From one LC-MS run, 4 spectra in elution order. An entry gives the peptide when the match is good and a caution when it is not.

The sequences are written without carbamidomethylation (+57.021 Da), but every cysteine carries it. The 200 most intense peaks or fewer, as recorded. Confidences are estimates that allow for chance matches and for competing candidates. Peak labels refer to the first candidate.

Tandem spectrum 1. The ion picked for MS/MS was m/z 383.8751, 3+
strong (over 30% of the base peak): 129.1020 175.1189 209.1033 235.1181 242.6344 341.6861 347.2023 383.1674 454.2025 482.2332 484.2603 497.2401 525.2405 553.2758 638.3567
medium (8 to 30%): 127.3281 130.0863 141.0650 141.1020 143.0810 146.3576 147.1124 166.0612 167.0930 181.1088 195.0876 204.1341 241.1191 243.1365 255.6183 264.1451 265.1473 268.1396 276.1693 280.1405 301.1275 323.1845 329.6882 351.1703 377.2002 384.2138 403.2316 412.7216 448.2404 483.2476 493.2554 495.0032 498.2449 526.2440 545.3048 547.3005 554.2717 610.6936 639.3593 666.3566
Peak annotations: none
Match: no peptide assigned

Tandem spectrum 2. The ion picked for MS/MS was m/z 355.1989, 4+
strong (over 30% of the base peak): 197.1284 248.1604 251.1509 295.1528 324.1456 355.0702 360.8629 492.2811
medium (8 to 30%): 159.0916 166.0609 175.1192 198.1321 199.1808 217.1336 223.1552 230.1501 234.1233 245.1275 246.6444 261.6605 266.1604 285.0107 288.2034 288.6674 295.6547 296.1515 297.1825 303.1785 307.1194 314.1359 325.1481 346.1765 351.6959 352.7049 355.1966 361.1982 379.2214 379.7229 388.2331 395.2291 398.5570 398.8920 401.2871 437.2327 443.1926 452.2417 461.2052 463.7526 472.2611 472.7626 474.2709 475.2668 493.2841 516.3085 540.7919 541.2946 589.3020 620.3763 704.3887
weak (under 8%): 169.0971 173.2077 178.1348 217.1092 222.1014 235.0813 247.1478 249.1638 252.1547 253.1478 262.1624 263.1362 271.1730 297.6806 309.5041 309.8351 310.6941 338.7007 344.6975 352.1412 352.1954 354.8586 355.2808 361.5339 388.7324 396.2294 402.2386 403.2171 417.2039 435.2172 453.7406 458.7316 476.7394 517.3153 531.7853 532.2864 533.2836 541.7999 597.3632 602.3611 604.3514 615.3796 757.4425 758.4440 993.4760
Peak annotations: none
Match: unidentified

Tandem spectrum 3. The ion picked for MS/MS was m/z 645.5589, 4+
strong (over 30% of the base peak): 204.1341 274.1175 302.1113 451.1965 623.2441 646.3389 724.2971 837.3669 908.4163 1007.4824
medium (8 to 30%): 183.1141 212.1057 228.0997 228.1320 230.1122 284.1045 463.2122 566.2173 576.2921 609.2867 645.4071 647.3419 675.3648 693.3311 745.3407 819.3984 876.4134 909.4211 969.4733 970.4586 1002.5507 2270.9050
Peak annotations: none
Match: no confident match

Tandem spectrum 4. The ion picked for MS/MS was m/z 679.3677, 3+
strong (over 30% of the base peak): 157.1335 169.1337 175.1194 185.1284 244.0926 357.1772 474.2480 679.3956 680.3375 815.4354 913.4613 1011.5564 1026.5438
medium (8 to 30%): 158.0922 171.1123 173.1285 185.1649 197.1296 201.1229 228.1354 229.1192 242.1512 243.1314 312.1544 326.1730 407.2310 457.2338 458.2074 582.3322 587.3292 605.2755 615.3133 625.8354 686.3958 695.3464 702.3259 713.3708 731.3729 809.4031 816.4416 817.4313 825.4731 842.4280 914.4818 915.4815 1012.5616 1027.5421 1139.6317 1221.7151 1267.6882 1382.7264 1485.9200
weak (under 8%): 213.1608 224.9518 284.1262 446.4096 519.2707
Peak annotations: none
Match: unknown

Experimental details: The sample derives from Cupriavidus metallidurans CH34. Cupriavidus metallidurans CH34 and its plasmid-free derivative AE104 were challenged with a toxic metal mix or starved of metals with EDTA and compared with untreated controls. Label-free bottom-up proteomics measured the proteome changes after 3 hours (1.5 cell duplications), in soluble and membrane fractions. Sample conditions: medium: Tris-buffered mineral salt medium with sodium gluconate. For digestion, trypsin was used. Note that the data were acquired on Orbitrap Exploris 480 with HCD fragmentation.